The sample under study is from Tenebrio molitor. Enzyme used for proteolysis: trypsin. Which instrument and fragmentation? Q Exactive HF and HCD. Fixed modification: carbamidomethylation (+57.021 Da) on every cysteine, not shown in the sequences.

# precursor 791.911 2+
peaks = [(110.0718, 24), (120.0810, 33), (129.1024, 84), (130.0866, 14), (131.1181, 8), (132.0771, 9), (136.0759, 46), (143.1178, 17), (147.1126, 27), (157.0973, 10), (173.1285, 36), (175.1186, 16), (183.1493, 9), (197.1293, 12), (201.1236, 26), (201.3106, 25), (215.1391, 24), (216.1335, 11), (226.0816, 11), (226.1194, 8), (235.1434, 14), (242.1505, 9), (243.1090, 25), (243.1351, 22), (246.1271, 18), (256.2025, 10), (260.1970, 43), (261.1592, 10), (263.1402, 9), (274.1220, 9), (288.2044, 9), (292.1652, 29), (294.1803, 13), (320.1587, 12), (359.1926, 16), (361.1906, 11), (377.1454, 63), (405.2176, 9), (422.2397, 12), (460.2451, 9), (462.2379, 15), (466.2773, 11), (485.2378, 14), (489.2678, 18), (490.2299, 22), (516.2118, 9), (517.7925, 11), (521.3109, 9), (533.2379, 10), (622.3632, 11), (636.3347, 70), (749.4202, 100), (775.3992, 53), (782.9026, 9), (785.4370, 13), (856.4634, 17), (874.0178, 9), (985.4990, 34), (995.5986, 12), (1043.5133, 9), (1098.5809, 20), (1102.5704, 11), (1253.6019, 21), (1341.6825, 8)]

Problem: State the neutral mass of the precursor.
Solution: 1581.807 Da [(m/z − 1.00728) × 2].

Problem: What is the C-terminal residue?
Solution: Lysine [K].

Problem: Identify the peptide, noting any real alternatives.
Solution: IENQIEAYTVQFK
Probability: 99%
Runners-up: none in contention

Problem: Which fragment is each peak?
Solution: imm(F) at 120.08 | y1-H2O at 129.10 | y1-NH3 at 130.09 | imm(Y) at 136.08 | y1 at 147.11 | a2 at 215.14 | b2 at 243.14 | y2 at 294.18 | y3-NH3 at 405.22 | y3 at 422.24 | b4 at 485.24 | y4 at 521.31 | y5 at 622.36 | precursor-H2O 2+ at 782.90 | y7 at 856.46 | y8 at 985.50 | y9 at 1098.58

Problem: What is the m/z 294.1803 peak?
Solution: The peak at m/z 294.1803 is assigned to y2, which represents the last 2 residues (FK), charge 1+.

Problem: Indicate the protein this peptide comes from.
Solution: Dolichyl-diphosphooligosaccharide--protein glycosyltransferase subunit 1 (GEV33_002623, A0A8J6HST6), residues 155 to 167.